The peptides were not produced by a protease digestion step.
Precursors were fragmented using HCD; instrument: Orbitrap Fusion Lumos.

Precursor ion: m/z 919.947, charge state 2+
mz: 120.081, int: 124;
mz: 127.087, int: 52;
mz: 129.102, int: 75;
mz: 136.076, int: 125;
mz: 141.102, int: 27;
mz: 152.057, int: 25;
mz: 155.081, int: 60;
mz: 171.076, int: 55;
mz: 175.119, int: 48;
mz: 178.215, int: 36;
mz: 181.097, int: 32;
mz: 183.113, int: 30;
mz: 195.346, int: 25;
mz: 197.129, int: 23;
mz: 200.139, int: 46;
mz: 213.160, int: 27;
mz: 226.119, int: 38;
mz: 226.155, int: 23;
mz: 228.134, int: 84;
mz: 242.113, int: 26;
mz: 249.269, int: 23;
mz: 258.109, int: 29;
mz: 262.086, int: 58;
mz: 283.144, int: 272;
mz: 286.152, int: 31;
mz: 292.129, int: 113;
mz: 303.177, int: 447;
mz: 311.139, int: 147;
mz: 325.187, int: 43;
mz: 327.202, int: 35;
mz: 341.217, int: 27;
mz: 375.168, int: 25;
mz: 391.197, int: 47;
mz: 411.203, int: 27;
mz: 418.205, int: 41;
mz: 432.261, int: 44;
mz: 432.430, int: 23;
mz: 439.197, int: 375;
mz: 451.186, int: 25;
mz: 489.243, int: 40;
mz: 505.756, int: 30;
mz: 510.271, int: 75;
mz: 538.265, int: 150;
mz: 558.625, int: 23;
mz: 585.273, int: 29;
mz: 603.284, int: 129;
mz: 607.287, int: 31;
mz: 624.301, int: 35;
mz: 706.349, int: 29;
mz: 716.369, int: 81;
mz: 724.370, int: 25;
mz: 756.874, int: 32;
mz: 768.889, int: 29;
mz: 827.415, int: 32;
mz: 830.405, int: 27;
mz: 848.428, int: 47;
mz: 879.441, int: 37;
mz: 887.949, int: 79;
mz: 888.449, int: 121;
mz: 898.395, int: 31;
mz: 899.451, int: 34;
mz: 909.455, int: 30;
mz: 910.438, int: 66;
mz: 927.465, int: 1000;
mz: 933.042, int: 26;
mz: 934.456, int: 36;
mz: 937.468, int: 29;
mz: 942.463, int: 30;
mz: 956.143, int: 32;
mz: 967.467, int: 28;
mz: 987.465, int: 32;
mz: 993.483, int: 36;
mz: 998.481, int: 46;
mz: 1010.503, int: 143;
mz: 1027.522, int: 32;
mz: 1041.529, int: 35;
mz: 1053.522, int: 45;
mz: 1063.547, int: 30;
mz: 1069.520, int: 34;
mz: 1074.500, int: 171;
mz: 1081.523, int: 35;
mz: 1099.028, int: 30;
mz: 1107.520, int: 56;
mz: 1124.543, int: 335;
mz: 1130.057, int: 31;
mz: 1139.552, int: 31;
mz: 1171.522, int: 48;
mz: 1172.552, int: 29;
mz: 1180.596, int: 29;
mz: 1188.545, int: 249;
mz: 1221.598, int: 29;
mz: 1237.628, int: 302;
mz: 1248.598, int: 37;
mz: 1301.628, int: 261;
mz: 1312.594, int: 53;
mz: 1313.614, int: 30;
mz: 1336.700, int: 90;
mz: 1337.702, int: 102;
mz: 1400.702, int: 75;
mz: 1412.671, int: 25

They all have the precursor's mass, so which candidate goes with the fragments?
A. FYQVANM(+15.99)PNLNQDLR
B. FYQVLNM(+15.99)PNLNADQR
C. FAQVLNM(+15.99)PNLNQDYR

Candidate B: FYQVLNM(+15.99)PNLNADQR. b and y ions matched to peaks: 6 for A, 15 for B and 1 for C.

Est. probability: 0.99
What each peak is: 175.12 y1; 303.18 y2; 418.21 y3; 489.24 y4; 603.28 y5; 716.37 y6; 830.41 y7; 927.47 y8; 1074.50 y9; 1188.55 y10; 1301.63 y11; 1400.70 y12; 311.14 b2; 439.20 b3; 538.27 b4; 286.15 y2-NH3; 585.27 y5-H2O; 909.46 y8-H2O; 910.44 y8-NH3; 1010.50 y9-CH4SO; 1124.54 y10-CH4SO; 1171.52 y10-NH3; 1237.63 y11-CH4SO; 1336.70 y12-CH4SO; 848.43 b7-CH4SO; 283.14 a2; 411.20 a3; 510.27 a4; 887.95 precursor-CH4SO^2+; 200.14 QV-CO internal; 213.16 VL internal; 228.13 QV internal; 262.09 NM(+15.99) internal; 292.13 YQ internal; 325.19 PNL internal; 327.20 VLN internal; 341.22 QVL internal; 375.17 LNM(+15.99) internal; 391.20 YQV internal; 120.08 immonium F; 136.08 immonium Y; 888.45 precursor-CH4SO^2+ M+1; 1337.70 y12-CH4SO M+1